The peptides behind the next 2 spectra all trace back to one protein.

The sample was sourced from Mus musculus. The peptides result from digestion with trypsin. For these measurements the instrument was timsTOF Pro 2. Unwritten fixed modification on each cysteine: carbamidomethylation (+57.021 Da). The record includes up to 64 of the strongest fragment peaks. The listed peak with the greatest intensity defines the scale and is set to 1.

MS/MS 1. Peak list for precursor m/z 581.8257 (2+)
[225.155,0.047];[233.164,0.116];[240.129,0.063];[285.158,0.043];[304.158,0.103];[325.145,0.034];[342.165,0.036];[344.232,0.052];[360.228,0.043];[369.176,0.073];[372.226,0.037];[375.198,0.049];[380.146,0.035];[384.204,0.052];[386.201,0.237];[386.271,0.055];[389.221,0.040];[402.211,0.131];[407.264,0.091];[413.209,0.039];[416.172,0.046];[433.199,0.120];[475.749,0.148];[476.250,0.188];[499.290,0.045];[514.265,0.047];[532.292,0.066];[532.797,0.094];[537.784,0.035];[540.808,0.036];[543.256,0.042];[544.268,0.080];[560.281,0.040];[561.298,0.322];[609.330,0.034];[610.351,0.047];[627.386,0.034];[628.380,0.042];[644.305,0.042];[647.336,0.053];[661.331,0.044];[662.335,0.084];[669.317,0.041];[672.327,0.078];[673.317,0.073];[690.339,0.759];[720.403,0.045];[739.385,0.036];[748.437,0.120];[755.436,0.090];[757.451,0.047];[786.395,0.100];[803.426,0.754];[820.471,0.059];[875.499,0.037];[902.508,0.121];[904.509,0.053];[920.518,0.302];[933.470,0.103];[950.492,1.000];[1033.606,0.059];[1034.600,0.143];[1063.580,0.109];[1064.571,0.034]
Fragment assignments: 950.49: y7 | 690.34: y5 | 803.43: y6 | 561.30: y4 | 475.75: y7++ | 402.21: y6++ | 433.20: y3 | 1063.58: y8 | 933.47: y7-NH3 | 304.16: y2 | 786.40: y6-NH3 | 544.27: y4-NH3 | 672.33: y5-H2O | 673.32: y5-NH3 | 532.29: y8++ | 416.17: y3-NH3 | 360.23: b3
Best match: VLFLEKEER (0.99)
Further peaks fit a co-eluting peptide: KLTANVQFIK [z=2] - 407.26: y3 | 748.44: y6 | 755.44: b7 | 902.51: b8 | 920.52: y8 | 1033.61: y9

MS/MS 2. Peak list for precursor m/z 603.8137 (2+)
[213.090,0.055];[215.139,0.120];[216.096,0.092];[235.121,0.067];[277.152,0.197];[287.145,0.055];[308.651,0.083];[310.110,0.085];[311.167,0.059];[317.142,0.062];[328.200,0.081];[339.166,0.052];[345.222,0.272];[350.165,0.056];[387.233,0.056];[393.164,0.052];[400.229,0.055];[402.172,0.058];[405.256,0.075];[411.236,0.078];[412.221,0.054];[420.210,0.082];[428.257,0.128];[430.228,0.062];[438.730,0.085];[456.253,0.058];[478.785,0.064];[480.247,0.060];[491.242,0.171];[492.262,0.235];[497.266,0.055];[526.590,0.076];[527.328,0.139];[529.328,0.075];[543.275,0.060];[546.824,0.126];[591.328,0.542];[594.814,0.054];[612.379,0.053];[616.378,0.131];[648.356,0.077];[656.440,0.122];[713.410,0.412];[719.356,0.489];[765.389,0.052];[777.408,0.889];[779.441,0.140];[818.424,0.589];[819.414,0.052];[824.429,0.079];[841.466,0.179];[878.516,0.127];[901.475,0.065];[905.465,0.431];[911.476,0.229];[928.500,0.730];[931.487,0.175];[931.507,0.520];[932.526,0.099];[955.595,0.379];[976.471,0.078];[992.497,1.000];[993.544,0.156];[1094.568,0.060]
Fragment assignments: 992.50: y8 | 777.41: y6 | 928.50: y8-CH4SO | 591.33: y5 | 905.47: y7 | 713.41: y6-CH4SO | 345.22: y3 | 492.26: y4 | 841.47: y7-CH4SO | 527.33: y5-CH4SO | 215.14: b2 | 328.20: y3-NH3 | 430.23: b4 | 412.22: b4-H2O | 594.81: parent-H2O++
Best match: TLSQWVM[Oxidation]GIR (0.99)

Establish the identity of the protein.
Amyloid beta A4 precursor protein-binding family B member 1-interacting protein (Apbb1ip, Q8R5A3).

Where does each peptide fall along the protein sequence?
VLFLEKEER (258-266), TLSQWVMGIR (409-418).

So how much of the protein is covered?
Out of 670 residues, 19; that is 3%.